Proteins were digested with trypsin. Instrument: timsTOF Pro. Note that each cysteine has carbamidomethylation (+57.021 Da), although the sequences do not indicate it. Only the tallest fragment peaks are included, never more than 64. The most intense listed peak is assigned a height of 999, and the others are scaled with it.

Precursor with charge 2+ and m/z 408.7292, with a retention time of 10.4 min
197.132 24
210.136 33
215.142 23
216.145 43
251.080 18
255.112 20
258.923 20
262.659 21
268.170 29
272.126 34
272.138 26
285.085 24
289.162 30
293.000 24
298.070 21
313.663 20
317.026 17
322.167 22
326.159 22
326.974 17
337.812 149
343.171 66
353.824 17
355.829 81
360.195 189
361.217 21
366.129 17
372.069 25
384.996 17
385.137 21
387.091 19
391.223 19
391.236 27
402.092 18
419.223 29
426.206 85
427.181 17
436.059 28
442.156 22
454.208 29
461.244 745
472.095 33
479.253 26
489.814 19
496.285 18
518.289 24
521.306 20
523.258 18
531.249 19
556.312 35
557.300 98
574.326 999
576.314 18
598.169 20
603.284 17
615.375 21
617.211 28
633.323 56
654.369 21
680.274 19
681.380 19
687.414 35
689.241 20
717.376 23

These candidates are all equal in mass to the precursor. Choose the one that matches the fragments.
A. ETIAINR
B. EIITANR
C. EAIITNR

B, that is, EIITANR. Per candidate, the matched b and y ions number 2 for A, 5 for B and 2 for C.

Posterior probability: 99%
Peak identities: y5 (574.326); y4 (461.244); y3 (360.195); y5-NH3 (557.300); y3-NH3 (343.171); y6 (687.414); y5-H2O (556.312); y2 (289.162); y2-NH3 (272.138); a2 (215.142)